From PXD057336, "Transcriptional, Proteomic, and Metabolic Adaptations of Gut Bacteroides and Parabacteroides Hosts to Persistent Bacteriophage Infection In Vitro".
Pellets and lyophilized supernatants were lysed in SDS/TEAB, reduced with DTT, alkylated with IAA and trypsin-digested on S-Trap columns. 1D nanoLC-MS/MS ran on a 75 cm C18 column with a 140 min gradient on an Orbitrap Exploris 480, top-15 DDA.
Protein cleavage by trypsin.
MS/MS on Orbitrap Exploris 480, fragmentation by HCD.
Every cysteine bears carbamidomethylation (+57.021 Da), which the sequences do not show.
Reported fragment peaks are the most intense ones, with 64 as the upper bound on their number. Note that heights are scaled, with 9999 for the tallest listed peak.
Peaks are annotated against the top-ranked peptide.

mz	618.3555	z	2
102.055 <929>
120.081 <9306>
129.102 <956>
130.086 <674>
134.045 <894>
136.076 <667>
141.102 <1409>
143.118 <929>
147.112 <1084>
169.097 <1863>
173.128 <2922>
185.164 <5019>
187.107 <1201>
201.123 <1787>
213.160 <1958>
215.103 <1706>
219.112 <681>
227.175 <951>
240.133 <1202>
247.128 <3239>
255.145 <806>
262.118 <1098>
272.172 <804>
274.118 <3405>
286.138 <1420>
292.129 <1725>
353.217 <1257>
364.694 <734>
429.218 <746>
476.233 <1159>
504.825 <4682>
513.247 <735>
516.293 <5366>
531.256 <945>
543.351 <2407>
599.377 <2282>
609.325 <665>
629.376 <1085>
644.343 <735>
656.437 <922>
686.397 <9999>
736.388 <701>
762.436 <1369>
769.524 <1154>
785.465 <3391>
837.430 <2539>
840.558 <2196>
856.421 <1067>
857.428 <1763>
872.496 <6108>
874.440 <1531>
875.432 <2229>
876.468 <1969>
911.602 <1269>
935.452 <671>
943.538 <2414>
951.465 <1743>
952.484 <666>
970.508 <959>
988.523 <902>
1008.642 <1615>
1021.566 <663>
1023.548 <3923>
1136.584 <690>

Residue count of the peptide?
Residues: 10.

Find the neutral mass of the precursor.
It comes to 1234.696 Da, via (m/z − 1.00728) × 2.

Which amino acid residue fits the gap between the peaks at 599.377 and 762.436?
Gap 163.059: tyrosine (Y), residue mass 163.063.

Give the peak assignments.
102.055 → imm(E)
120.081 → imm(F)
129.102 → y1-18
130.086 → y1-17
136.076 → imm(Y)
147.112 → y1
185.164 → a2
213.160 → b2
599.377 → y5
762.436 → y6
1023.548 → y8

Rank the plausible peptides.
LVFNYPILEK
Confidence: 99%